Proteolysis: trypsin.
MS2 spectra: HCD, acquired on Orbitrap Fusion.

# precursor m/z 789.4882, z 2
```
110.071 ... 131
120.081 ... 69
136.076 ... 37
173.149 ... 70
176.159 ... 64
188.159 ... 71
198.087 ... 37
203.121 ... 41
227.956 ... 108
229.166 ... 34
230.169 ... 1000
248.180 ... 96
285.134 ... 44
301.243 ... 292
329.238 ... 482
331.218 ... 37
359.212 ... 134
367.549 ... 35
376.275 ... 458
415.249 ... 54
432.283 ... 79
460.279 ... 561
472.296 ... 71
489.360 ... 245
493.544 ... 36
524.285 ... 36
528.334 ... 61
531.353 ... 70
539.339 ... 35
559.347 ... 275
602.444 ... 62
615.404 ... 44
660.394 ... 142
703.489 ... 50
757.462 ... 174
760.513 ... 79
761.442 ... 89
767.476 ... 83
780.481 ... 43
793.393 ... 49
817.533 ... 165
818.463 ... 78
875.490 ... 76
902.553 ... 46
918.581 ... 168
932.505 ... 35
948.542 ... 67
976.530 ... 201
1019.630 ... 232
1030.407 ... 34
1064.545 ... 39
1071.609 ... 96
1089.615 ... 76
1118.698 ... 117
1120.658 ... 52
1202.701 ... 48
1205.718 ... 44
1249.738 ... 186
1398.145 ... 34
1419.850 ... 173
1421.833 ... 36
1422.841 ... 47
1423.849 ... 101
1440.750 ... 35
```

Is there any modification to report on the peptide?
Yes, the following: a TMT 6/10/11-plex tag on the N-terminus and a TMT 6/10/11-plex tag on K11.

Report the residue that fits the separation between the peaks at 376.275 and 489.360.
For a gap of 113.085, the match is leucine or isoleucine (L/I), with residue mass 113.084.

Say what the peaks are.
y1 +K[TMT6plex] = 376.275; y2 +L = 489.360; y3 +I = 602.444; y4 +T = 703.489; y5 +G = 760.513; y6 +G = 817.533; y7 +T = 918.581; y8 +T = 1019.630; y9 +V = 1118.698; y10 +M = 1249.738; b1 +[TMT6plex]-V = 329.238; b2 +M = 460.279; b3 +V = 559.347; b4 +T = 660.394; b5 +T = 761.442; b6 +G = 818.463; b7 +G = 875.490; b8 +T = 976.530; b9 +I = 1089.615; b10 +L = 1202.701; b9-H2O = 1071.609; a1 = 301.243; a2 = 432.283; a3 = 531.353; a8 = 948.542; prec-H2O^2 = 780.481; intact tag = 230.169

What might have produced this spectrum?
[TMT6plex]-VMVTTGGTILK[TMT6plex]
Estimated probability: 99%

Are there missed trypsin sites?
It has none.

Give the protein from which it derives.
ATP-dependent RNA helicase me31b (me31B, P23128), residues 157 to 167.

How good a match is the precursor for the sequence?
-0.6 ppm, based on a calculated m/z of 789.4887.

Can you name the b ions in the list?
b1, b2, b3, b4, b5, b6, b7, b8, b9 and b10.